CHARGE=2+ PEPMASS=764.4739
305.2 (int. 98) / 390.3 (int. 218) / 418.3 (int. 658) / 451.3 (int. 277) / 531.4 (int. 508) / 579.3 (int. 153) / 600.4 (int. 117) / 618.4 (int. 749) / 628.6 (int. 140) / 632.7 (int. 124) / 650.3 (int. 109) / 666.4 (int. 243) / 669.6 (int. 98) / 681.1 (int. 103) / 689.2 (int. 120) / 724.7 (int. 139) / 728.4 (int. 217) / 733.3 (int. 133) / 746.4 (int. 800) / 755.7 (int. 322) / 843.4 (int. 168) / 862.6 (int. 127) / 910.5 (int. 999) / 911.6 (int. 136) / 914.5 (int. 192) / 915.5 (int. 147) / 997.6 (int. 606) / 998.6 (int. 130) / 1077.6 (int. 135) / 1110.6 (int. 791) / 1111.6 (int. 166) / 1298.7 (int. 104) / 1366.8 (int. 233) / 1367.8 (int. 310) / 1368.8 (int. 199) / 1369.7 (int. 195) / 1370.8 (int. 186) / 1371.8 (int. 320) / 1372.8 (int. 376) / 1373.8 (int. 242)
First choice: (tmtpro)-ILSPFSQK(tmtpro)
Confidence in the match: 0.99
Theoretical neutral mass: 1526.9318 Da | Precursor mass error: +1.0 ppm | Bonds covered: 6 of 7 | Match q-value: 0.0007 | Protein match: DmX-like protein 1 (Dmxl1, A0A8I5ZU67)
Assigned peaks:
a1: 390.3
b1: 418.3
y1: 451.3
b2: 531.4
y2: 579.3
b3-H2O: 600.4
b3: 618.4
y3: 666.4
precursor-H2O 2+: 755.7
b5: 862.6
y5: 910.5
y5 iso1: 911.6
y6: 997.6
y6 iso1: 998.6
b7: 1077.6
y7: 1110.6
y7 iso1: 1111.6

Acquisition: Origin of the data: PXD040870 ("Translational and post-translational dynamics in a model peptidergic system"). Sample origin: Rattus norvegicus. Experimental condition: strain: Sprague Dawley; material: supraoptic nucleus (neuronal cell bodies); group: treatments mixed within TMT plex: control and 48 h water deprivation; fraction: 12. The peptides come from proteins digested with trypsin. Fragment spectra were generated by CID and measured on Orbitrap Fusion Lumos. Expect fragment mass errors of up to 0.5 m/z.